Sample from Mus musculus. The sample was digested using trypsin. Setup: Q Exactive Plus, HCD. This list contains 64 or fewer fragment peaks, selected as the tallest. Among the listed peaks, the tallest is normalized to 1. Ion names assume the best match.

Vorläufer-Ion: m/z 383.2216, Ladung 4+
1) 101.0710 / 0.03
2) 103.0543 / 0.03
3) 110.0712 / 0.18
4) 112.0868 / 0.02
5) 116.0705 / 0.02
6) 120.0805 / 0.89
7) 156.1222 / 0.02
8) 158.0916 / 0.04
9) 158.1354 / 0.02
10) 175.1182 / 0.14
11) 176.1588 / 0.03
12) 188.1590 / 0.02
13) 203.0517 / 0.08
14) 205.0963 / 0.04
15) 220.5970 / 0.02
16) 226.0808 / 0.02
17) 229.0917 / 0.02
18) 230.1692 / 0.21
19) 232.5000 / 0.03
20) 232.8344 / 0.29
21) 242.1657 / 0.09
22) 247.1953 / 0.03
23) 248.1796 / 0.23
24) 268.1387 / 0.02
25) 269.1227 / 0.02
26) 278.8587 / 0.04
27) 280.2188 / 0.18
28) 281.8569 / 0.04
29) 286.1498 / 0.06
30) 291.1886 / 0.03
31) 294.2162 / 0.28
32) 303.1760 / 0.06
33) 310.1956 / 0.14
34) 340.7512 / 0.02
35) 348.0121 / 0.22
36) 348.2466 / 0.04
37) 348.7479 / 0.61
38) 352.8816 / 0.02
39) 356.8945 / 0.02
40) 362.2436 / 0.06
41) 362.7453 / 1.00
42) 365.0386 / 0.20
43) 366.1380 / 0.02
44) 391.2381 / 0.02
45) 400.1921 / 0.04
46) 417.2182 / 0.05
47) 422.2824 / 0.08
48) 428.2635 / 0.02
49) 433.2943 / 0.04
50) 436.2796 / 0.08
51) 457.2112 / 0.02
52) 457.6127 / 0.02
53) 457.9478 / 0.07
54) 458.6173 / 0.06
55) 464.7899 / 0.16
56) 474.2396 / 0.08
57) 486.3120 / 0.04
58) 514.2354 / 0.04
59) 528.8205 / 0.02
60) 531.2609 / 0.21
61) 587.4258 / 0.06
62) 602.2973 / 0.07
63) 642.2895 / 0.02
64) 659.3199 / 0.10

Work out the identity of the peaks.
imm Q: 101.07
imm H: 110.07
imm R-NH3: 112.09
imm F: 120.08
y1-NH3: 158.09
y1: 175.12
int. FG: 205.10
int. GGN: 229.09
intact tag: 230.17
b2 3+: 242.17
y2-NH3: 286.15
b3 3+: 291.19
b1 2+: 294.22
y2: 303.18
b4 3+: 310.20
b6 3+: 352.88
b2 2+: 362.75
y3-NH3: 400.19
y3: 417.22
b3 2+: 436.28
y4-NH3: 457.21
b4 2+: 464.79
y4: 474.24
y5-NH3: 514.24
b6 2+: 528.82
y5: 531.26
b1: 587.43
y6: 602.30
y7-NH3: 642.29
y7: 659.32

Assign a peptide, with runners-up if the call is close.
[+229.1629]-K[+229.1629]HFGAGGNQR 0.99

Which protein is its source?
Vacuolar protein sorting-associated protein 35 (Vps35, Q9EQH3), residues 515 to 524.

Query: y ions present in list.
y1, y2, y3, y4, y5, y6 and y7.

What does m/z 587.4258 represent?
The peak at m/z 587.4258 comes from b1, that is, the first residue (K), charge 1+.

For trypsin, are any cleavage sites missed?
It contains 1, located after K1.